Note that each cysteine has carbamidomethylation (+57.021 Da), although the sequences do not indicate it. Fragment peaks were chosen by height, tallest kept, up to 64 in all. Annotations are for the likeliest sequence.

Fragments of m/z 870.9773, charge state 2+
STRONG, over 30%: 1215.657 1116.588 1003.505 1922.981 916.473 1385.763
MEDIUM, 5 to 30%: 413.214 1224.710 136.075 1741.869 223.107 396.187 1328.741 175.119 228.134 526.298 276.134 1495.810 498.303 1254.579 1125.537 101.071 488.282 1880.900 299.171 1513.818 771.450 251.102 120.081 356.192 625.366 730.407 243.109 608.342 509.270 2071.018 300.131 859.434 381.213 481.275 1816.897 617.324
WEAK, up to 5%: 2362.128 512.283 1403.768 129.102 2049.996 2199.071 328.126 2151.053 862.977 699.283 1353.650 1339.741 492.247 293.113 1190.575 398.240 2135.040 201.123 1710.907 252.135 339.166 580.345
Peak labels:
| m/z | ion |
|---|---|
| 101.071 | Q immonium |
| 175.119 | y1+ |
| 201.123 | int LS |
| 228.134 | b2+ |
| 243.109 | int NQ |
| 299.171 | int QGI |
| 300.131 | int NQG |
| 339.166 | b3-NH3+ |
| 356.192 | b3+ |
| 396.187 | b4-NH3+ |
| 398.240 | int QGIV |
| 413.214 | b4+ |
| 488.282 | y4+ |
| 498.303 | a5+ |
| 509.270 | b5-NH3+ |
| 526.298 | b5+ |
| 617.324 | y5+ |
| 625.366 | b6+ |
| 730.407 | y6+ |
| 916.473 | y8+ |
| 1003.505 | y9+ |
| 1116.588 | y10+ |
| 1215.657 | y11+ |
| 1328.741 | y12+ |
| 1385.763 | y13+ |
| 1495.810 | y14-H2O+ |
| 1513.818 | y14+ |
Proposed peptide: LNQGIVLSGELEALER - near certain
Calculated mass: 1739.9418 Da | Precursor error: -1.0 ppm | Bond coverage: 11 of 15 | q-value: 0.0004 | Observed mass: 1739.940 Da

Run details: The sample comes from Nicotiana benthamiana. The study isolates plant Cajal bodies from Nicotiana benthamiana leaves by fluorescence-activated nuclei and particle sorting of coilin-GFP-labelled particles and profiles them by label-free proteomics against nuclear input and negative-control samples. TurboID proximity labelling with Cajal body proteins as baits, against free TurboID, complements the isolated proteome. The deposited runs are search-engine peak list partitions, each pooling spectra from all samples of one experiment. Sample details: material: leaf nuclear fractions and isolated Cajal bodies; extract: fluorescence-activated sorted nuclei and particles, crosslink reversed; method: label-free, Orbitrap Exploris 480, top20 HCD; pooled peak list. Proteolytic enzyme: trypsin. Peaks come from MaxQuant's processed lists, in which most multiply charged fragments are given as 1+.